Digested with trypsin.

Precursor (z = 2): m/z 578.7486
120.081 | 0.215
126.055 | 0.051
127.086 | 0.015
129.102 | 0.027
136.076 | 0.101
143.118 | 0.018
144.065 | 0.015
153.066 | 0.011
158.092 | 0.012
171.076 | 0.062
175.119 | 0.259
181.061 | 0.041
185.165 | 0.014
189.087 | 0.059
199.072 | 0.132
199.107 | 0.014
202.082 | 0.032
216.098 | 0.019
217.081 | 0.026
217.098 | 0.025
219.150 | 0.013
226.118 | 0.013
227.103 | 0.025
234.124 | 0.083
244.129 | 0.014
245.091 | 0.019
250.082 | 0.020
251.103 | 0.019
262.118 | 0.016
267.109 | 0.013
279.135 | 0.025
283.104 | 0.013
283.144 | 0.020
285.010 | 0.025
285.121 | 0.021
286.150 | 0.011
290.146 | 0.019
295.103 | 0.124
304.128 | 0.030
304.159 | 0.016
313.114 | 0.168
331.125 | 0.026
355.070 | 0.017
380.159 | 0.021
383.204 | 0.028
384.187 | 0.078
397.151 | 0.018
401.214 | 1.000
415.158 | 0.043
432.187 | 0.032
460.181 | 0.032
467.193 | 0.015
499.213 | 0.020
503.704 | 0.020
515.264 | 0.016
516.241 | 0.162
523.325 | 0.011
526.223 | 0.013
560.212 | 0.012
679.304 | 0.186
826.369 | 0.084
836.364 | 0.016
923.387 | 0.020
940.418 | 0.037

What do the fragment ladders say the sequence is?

The precursor at m/z 578.7486, charge 2+, has a neutral mass of 1155.483 Da.

The y-ion series, read from the C-terminus, with a start of 19.018 (water plus a proton):
y1 175.119: +156.101 = R
y2 304.159: +129.040 = E
y3 401.214: +97.055 = P
y4 516.241: +115.027 = D
y5 679.304: +163.063 = Y
y6 826.369: +147.065 = F
y7 940.418: +114.049 = N
Last y -> MH+ (whole peptide): 216.07 = a gap that fits D + T, or E + S (order open)

b series, reading in from the N-terminus, initial value a proton (1.007):
b2 217.081: +216.074 = a gap that fits C + L/I, or D + T, or E + S (order open)
b3 331.125: +114.044 = N

Sequence with mass gaps: <gap 216.074>NFYDPER.

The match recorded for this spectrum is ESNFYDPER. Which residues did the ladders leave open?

216.074 Da is ES, whose residues add up to 216.075.
Total: 1155.483 Da calculated, 1155.483 Da from the precursor.

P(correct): 99%
Matched peaks:
401.214	y3+
175.119	y1+
120.081	imm. F
679.304	y5+
313.114	b3-H2O+
516.241	y4+
199.072	b2-H2O+
136.076	imm. Y
826.369	y6+
234.124	int NF-CO
384.187	y3-NH3+
189.087	a2+
940.418	y7+
202.082	int SN
460.181	b4-H2O+
383.204	y3-H2O+
331.125	b3+
217.081	b2+
227.103	int PE
499.213	y4-NH3+
923.387	y7-NH3+
262.118	int NF
304.159	y2+
199.107	int PE-CO
158.092	y1-NH3+
286.150	y2-H2O+